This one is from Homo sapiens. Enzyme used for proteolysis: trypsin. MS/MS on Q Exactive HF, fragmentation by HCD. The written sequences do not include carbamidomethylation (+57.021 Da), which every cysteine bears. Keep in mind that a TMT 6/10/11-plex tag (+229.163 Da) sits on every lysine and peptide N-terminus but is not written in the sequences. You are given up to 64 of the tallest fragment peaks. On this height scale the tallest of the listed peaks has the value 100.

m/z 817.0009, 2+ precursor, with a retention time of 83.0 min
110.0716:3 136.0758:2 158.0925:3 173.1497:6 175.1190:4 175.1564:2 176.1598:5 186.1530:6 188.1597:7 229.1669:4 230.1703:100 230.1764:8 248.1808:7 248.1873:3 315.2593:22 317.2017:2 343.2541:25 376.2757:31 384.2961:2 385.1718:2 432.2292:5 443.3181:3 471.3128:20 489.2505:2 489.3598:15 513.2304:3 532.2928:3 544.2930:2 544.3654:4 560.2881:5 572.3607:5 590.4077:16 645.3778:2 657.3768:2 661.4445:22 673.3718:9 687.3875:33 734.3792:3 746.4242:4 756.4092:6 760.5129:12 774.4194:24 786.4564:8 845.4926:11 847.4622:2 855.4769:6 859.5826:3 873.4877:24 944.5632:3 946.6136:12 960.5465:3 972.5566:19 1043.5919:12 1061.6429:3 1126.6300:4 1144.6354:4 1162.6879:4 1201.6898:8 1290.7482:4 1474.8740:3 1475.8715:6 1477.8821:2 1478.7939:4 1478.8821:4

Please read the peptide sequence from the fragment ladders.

The precursor at m/z 817.0009, charge 2+, has a neutral mass of 1631.987 Da.

Series: y; read from: C-terminus; start: water plus a proton (19.018):
y1 376.2757: +357.2579 = K(+229.16)
y2 489.3598: +113.0841 = L/I
y3 590.4077: +101.0479 = T
y4 661.4445: +71.0368 = A
y5 760.5129: +99.0684 = V
y6 859.5826: +99.0697 = V
y7 946.6136: +87.0310 = S
y8 1061.6429: +115.0293 = D
y9 1162.6879: +101.0450 = T
y10 1290.7482: +128.0603 = Q
Taking the last y ion from MH+ leaves 342.25 = L/I with the terminal +229.16

From a start of one proton (1.007), the b ions read from the N-terminal end:
b1 343.2541: +342.2468 = L/I with the terminal +229.16
b2 471.3128: +128.0587 = Q
b3 572.3607: +101.0479 = T
b4 687.3875: +115.0268 = D
b5 774.4194: +87.0319 = S
b6 873.4877: +99.0683 = V
b7 972.5566: +99.0689 = V
b8 1043.5919: +71.0353 = A
b9 1144.6354: +101.0435 = T
From the last b ion up to MH+ less water: 470.35 = maybe K(+229.16) + L/I; order not shown

The match is the peptide IQTDSVVATLK. Its calculated mass is 1631.986 Da. The ladders do not distinguish L from I.

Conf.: confident, 99%
Ions assigned: 376.2757 y1, 489.3598 y2, 590.4077 y3, 661.4445 y4, 760.5129 y5, 859.5826 y6, 946.6136 y7, 1061.6429 y8, 1162.6879 y9, 1290.7482 y10, 343.2541 b1, 471.3128 b2, 572.3607 b3, 687.3875 b4, 774.4194 b5, 873.4877 b6, 972.5566 b7, 1043.5919 b8, 1144.6354 b9, 756.4092 b5-H2O, 855.4769 b6-H2O, 1126.6300 b9-H2O, 315.2593 a1, 443.3181 a2, 544.3654 a3, 746.4242 a5, 845.4926 a6, 944.5632 a7, 230.1703 tag ion